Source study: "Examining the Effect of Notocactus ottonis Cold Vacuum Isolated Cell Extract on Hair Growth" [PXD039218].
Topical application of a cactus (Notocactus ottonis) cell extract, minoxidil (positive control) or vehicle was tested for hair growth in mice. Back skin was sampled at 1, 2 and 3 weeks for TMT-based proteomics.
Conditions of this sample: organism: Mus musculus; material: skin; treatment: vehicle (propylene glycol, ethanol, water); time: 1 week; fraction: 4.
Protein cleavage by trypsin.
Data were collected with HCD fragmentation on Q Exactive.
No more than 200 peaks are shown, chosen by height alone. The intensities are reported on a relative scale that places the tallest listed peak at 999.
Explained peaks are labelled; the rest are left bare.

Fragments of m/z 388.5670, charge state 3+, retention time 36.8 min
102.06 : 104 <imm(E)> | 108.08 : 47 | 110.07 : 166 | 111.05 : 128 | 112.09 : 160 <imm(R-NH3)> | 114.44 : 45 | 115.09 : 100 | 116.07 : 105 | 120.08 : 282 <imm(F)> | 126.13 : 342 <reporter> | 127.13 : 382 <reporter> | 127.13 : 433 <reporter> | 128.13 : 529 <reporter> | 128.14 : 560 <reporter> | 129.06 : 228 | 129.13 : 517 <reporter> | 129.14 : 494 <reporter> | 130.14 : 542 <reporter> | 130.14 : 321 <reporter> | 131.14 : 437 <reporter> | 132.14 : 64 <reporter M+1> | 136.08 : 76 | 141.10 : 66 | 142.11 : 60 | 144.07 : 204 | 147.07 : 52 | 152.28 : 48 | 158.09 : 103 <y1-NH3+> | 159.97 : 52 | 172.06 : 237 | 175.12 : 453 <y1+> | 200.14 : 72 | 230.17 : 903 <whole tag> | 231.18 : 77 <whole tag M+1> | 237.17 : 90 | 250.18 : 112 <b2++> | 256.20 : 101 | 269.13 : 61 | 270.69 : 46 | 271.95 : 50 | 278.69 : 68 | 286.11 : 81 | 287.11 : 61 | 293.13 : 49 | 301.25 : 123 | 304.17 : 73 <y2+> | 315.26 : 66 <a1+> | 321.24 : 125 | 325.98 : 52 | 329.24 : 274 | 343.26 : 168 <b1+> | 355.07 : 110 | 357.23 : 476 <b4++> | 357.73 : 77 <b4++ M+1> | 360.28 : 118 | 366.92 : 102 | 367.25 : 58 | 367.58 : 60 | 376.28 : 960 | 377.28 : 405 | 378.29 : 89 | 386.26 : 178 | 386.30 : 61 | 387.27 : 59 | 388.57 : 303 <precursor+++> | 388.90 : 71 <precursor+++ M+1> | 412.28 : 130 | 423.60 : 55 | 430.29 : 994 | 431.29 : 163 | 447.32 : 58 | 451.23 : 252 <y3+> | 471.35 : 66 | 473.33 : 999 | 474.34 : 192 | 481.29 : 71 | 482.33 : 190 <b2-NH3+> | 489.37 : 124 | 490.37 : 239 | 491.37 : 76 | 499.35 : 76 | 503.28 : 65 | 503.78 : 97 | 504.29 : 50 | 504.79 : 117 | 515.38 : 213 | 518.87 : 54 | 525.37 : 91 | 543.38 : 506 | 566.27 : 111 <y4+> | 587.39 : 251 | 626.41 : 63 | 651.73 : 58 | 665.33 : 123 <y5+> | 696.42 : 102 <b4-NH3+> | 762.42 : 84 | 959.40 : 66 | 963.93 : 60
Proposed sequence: (tmt)-LRVDFER, very high, 99%
Molecular formula: C49[13C]4H87N14[15N]O14
Theoretical neutral mass: 1162.6661 Da
Precursor mass error: +11.2 ppm
Share of listed intensity explained: 47%
Precursor neutral mass: 1162.679 Da
Order taken from the database: none